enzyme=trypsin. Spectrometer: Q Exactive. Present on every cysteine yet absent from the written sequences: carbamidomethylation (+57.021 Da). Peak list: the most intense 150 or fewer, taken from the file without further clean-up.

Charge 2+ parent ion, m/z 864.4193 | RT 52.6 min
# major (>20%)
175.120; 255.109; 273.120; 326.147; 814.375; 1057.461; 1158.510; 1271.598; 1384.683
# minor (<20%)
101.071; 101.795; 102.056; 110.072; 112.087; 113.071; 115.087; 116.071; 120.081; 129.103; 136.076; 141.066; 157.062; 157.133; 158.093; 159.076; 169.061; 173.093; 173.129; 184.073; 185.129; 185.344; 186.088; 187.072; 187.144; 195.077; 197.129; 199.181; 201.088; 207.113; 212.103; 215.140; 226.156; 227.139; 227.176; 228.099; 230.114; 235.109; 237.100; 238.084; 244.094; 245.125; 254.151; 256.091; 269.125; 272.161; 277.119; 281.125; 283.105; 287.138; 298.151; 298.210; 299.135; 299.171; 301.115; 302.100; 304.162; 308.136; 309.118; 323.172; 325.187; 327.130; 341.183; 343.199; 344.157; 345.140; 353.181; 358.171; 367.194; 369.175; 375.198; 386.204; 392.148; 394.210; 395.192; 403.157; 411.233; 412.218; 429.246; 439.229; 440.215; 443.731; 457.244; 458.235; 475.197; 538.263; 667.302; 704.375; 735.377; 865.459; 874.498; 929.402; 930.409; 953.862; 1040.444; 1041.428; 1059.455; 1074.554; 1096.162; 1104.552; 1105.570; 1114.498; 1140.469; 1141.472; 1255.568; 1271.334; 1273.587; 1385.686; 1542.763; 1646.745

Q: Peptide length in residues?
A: 15 residues.

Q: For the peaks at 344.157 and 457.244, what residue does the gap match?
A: Measured gap 113.087 versus residue mass 113.084: a match to leucine or isoleucine (L/I).

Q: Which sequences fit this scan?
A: ANSALITQDFEYAER
Confidence: 99%

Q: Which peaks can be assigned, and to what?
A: y1 at 175.120, y2 at 304.162, y3 at 375.198, y4 at 538.263, y5 at 667.302, y6 at 814.375, y7 at 929.402, y8 at 1057.461, y9 at 1158.510, y10 at 1271.598, y11 at 1384.683, b2 at 186.088, b3 at 273.120, b4 at 344.157, b5 at 457.244, y2-NH3 at 287.138, y3-NH3 at 358.171, y8-NH3 at 1040.444, y9-NH3 at 1141.472, b2-NH3 at 169.061, b3-H2O at 255.109, b3-NH3 at 256.091, b4-H2O at 326.147, b4-NH3 at 327.130, b5-H2O at 439.229, b5-NH3 at 440.215, a2 at 158.093, a3 at 245.125, a5 at 429.246, SA-H2O internal at 141.066, AL-CO internal at 157.133, SA internal at 159.076, AE-CO internal at 173.093, AL internal at 185.129, IT-CO internal at 187.144, IT-H2O internal at 197.129, LI-CO internal at 199.181, AE internal at 201.088, YA-CO internal at 207.113, TQ-H2O internal at 212.103, IT internal at 215.140, LI internal at 227.176, TQ internal at 230.114, YA internal at 235.109, QD internal at 244.094, SAL-H2O internal at 254.151, SAL internal at 272.161, FE internal at 277.119, ITQ-H2O internal at 325.187, ITQ internal at 343.199, TQD internal at 345.140, NSAL internal at 386.204, DFE internal at 392.148, imm. Q at 101.071, imm. E at 102.056, imm. R-NH3 at 112.087, imm. F at 120.081, imm. Y at 136.076, y7 isotope at 930.409, y11 isotope at 1385.686

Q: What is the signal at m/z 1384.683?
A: The ion y11 accounts for m/z 1384.683: the last 11 residues (LITQDFEYAER), charge 1+.